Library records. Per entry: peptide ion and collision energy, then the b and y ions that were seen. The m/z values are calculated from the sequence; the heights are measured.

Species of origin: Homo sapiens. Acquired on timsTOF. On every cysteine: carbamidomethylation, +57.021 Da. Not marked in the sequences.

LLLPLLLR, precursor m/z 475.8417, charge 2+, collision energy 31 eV
(227.175,29) [b2]
(401.287,29) [y3]
(437.312,22) [b4]
(514.371,35) [y4]
(550.396,7) [b5]
(611.424,100) [y5]
(724.508,16) [y6]
(837.592,16) [y7]

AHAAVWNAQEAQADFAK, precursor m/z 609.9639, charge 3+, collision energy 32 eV
(218.150,32) [y2]
(280.140,8) [b3]
(340.174,23) [y6^2]
(351.178,63) [b4]
(365.218,21) [y3]
(375.693,63) [y7^2]
(411.206,38) [b8^2]
(440.214,14) [y8^2]
(450.246,89) [b5]
(480.245,18) [y4]
(539.762,22) [y10^2]
(551.282,14) [y5]
(636.325,32) [b6]
(639.305,34) [b12^2]
(679.341,23) [y6]
(750.368,21) [b7]
(750.378,100) [y7]
(821.405,15) [b8]
(879.421,25) [y8]
(949.464,20) [b9]
(1007.479,11) [y9]
(1078.506,20) [b10]
(1078.516,34) [y10]
(1192.559,8) [y11]

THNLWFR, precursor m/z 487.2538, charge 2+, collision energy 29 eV
(322.187,28) [y2]
(353.157,45) [b3]
(466.241,36) [b4]
(508.267,51) [y3]
(621.351,23) [y4]
(735.394,100) [y5]

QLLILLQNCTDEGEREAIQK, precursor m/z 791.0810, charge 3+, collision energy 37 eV
(355.234,61) [b3]
(468.318,55) [b4]
(530.275,83) [y9^2]
(581.402,79) [b5]
(718.328,53) [y12^2]
(895.921,53) [y15^2]
(952.463,91) [y16^2]
(1009.005,100) [y17^2]
(1065.547,95) [y18^2]

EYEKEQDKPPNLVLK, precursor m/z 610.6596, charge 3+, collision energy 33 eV
(260.197,38) [y2]
(293.113,34) [b2]
(390.753,100) [y7^2]
(472.349,31) [y4]
(550.251,27) [b4]
(576.343,31) [y10^2]
(586.392,31) [y5]
(640.864,33) [y11^2]
(679.293,30) [b5]
(679.815,25) [b11^2]
(683.445,34) [y6]
(704.912,40) [y12^2]
(736.357,43) [b12^2]
(769.433,30) [y13^2]
(780.498,50) [y7]
(785.891,38) [b13^2]
(807.352,33) [b6]
(922.379,31) [b7]
(1023.620,22) [y9]

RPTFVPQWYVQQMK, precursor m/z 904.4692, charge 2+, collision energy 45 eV
(406.212,100) [y3]
(534.270,54) [y4]
(601.346,29) [b5]
(633.339,80) [y5]
(796.402,17) [y6]
(826.457,70) [b7]
(1012.536,42) [b8]
(1207.593,45) [y9]
(1274.668,29) [b10]

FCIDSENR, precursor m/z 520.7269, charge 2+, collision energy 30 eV
(308.106,51) [b2]
(505.237,26) [y4]
(620.263,100) [y5]
(733.348,75) [y6]
(893.378,54) [y7]

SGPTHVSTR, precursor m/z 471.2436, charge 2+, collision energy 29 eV
(363.199,59) [y3]
(462.267,45) [y4]
(579.289,61) [b6]
(599.326,67) [y5]
(700.374,100) [y6]
(797.426,34) [y7]

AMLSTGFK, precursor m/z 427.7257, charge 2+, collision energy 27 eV
(294.181,5) [y2]
(351.203,22) [y3]
(452.250,29) [y4]
(504.249,13) [b5]
(539.282,59) [y5]
(652.366,100) [y6]
(783.407,31) [y7]

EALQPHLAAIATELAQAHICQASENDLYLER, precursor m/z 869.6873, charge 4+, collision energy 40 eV
(417.246,79) [y3]
(442.230,60) [b4]
(466.253,83) [b9^2]
(522.795,100) [b10^2]
(580.309,46) [y4]
(673.359,69) [b13^2]
(693.393,93) [y5]
(789.425,71) [b7]
(829.449,82) [b16^2]
(860.462,38) [b8]
(922.463,19) [y7]
(931.500,37) [b9]
(1009.473,25) [y17^2]
(1130.537,69) [y19^2]
(1138.537,44) [y9]
(1181.061,50) [y20^2]
(1392.174,59) [b26^2]

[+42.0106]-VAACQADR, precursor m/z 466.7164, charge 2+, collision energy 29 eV
(290.146,9) [y2]
(361.183,14) [y3]
(489.242,49) [y4]
(572.250,7) [b5]
(643.287,17) [b6]
(649.272,100) [y5]

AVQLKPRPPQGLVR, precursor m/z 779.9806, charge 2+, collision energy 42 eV
(299.171,97) [b3]
(412.255,97) [b4]
(572.352,61) [y5]
(766.457,100) [y7]
(793.504,54) [b7]
(1019.611,67) [y9]

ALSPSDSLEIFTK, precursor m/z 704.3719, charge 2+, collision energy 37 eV
(395.229,92) [y3]
(508.313,100) [y4]
(637.356,42) [y5]
(837.472,38) [y7]
(952.499,82) [y8]
(1039.531,55) [y9]
(1136.583,92) [y10]